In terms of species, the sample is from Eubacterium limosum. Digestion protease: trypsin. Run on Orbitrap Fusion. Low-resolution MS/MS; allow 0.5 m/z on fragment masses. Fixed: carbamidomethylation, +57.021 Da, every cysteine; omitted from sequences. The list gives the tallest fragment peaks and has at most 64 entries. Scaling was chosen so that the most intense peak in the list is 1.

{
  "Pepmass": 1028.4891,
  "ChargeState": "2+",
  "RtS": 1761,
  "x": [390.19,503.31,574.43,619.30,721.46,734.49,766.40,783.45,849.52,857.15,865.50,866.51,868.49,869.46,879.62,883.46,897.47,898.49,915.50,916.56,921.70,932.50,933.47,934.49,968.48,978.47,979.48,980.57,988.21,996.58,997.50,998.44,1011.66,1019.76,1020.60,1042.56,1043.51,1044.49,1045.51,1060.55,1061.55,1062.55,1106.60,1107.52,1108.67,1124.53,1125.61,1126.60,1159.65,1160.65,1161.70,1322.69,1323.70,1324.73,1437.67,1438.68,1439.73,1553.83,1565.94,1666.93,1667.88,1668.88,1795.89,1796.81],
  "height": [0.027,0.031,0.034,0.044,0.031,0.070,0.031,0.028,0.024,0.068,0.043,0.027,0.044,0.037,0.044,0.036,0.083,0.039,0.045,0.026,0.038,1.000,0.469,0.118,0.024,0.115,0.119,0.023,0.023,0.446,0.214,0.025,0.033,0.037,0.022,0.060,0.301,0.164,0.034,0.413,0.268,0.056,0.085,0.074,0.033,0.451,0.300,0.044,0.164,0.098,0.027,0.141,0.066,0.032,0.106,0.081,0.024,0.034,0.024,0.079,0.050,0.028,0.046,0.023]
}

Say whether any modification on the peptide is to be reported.
Yes - oxidation on M12.

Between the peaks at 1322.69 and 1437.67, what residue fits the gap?
Observed 114.98, residue mass 115.03, matched to aspartate (D).

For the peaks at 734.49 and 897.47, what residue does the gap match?
The gap amounts to 162.98; the matching residue is tyrosine (Y) at residue mass 163.06.

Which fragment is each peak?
{"390.19": "y_3 +ENK", "503.31": "y_4 +L", "574.43": "y_5 +A", "721.46": "y_6 +M(+15.99)", "932.50": "y_8 +PN", "1060.55": "y_9 +Q", "1159.65": "y_10 +V", "1322.69": "y_11 +Y", "1437.67": "y_12 +D", "783.45": "y_13^2+ +Q", "857.15": "y_14^2+ +F", "921.70": "y_15^2+ +E", "619.30": "b_5", "734.49": "b_6 +D", "897.47": "b_7 +Y", "996.58": "b_8 +V", "1124.53": "b_9 +Q", "1553.83": "b_13", "1666.93": "b_14 +L", "1795.89": "b_15 +E", "915.50": "y_8-NH3", "1042.56": "y_9-H2O", "1043.51": "y_9-NH3", "978.47": "b_8-H2O", "979.48": "b_8-NH3", "1106.60": "b_9-H2O", "968.48": "a_8", "898.49": "b_7 isotope", "916.56": "y_8-NH3 isotope", "933.47": "y_8 isotope", "980.57": "b_8-NH3 isotope", "997.50": "b_8 isotope", "1044.49": "y_9-NH3 isotope", "1061.55": "y_9 isotope", "1125.61": "b_9 isotope", "1160.65": "y_10 isotope", "1323.70": "y_11 isotope", "1438.68": "y_12 isotope", "1667.88": "b_14 isotope", "1796.81": "b_15 isotope"}

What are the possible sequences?
ITEFQDYVQPNM(+15.99)ALENK
Probability: 0.99
Other candidates: none in contention

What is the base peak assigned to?
The peak at m/z 932.50 is the ion y_8, which here means the last 8 residues (PNMALENK), charge 1+.

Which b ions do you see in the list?
b5, b6, b7, b8, b9, b13, b14 and b15.